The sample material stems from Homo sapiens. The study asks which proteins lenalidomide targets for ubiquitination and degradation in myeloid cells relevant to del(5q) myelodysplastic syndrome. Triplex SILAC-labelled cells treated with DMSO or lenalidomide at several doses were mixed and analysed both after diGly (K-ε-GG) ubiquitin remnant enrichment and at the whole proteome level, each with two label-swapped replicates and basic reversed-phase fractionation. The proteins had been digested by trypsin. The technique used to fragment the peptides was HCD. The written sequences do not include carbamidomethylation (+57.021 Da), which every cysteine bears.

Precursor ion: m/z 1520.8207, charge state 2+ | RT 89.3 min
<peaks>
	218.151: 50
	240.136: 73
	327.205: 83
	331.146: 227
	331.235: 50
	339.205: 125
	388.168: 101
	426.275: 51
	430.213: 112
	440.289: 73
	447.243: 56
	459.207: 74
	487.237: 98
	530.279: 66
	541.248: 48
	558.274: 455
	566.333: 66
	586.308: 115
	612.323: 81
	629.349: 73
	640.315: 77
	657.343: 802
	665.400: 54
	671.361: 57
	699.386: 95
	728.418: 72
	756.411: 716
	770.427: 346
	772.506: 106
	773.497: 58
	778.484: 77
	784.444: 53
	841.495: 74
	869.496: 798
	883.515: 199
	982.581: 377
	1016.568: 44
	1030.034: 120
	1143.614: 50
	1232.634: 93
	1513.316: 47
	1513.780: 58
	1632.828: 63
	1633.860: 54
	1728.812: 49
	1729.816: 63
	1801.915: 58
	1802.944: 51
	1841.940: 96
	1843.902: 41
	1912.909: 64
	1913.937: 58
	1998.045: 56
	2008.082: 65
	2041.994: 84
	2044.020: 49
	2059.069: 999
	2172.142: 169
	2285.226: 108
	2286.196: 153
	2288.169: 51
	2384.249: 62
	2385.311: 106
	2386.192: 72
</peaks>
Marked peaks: 218.15 = y2 +AK | 331.24 = y3 +I | 1016.57 = y9 | 1232.63 = y11 +SE | 1030.03 = y19++ | 2172.14 = y20 +I | 2285.23 = y21 +I | 331.15 = b3 +VAC | 430.21 = b4 +V | 558.27 = b5 +Q | 657.34 = b6 +V | 756.41 = b7 +V | 869.50 = b8 +I | 982.58 = b9 +I | 1513.78 = y14-NH3 | 541.25 = b5-NH3 | 640.32 = b6-NH3 | 530.28 = a5 | 629.35 = a6 | 728.42 = a7 | 841.50 = a8 | 327.21 = internal-VQV | 388.17 = internal-CVQ | 426.28 = internal-VQVV | 440.29 = internal-QVVI | 459.21 = internal-ACVQ | 487.24 = internal-CVQV
Candidate peptides:
1) VACVQVVIIPCGITNALSEEDKEALIAK, 0.90
Mods: only the fixed ones | Formula: C132H226N34O43S2 | Explained intensity: 56% | Bond coverage: 11 of 27 | Protein match: Bifunctional glutamate/proline--tRNA ligase (EPRS1, P07814) | Species: Homo sapiens | Neutral mass: 3039.627 Da